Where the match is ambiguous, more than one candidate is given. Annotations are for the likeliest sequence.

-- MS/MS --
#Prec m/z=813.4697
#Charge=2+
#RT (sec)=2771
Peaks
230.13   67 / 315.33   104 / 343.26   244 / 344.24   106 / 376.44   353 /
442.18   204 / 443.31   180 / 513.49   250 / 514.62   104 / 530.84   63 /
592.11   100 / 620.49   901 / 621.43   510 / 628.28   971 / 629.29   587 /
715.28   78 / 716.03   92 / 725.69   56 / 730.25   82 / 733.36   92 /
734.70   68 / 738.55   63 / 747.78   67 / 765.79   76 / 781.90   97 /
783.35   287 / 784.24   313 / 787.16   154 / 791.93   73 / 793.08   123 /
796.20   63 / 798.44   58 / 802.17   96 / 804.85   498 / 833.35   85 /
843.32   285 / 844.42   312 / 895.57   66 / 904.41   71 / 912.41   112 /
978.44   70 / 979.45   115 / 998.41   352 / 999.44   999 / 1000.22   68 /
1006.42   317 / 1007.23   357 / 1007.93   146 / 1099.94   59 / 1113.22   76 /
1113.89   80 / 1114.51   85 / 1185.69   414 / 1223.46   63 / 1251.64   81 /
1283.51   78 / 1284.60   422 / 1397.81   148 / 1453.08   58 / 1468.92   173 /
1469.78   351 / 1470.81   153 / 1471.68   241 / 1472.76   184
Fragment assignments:
315.33,a1
343.26,b1
376.44,y1
442.18,b2
513.49,b3
514.62,b3 iso1
620.49,y3
628.28,b4
715.28,b5
783.35,y4
804.85,precursor-H2O^2
843.32,b6
978.44,a7
998.41,y6
1006.42,b7
1283.51,y9
Possible sequences:
1. [TMT6plex]-LVADSQYPFK[TMT6plex], 99%
PTMs: a TMT 6/10/11-plex tag on the N-terminus and a TMT 6/10/11-plex tag on K10
Chemical formula: C71[13C]8H122N14[15N]2O20
Error: +1.1 ppm
Explained intensity: 39%
From protein: Cathepsin O (Ctso, Q8BM88)
Position in protein: 180-189
Neutral mass: 1624.925 Da
Residues the ladder does not order: P8-F9

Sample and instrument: Derived from Mus musculus. Recorded for this sample: material: liver; strain: Collaborative Cross inbred strains (mixed); mixed: 10 Collaborative Cross mice of both sexes plus pooled reference channel. Proteins were proteolysed with trypsin. MS/MS on Orbitrap Fusion Lumos, fragmentation by CID. Fragment m/z values are accurate only to about 0.5.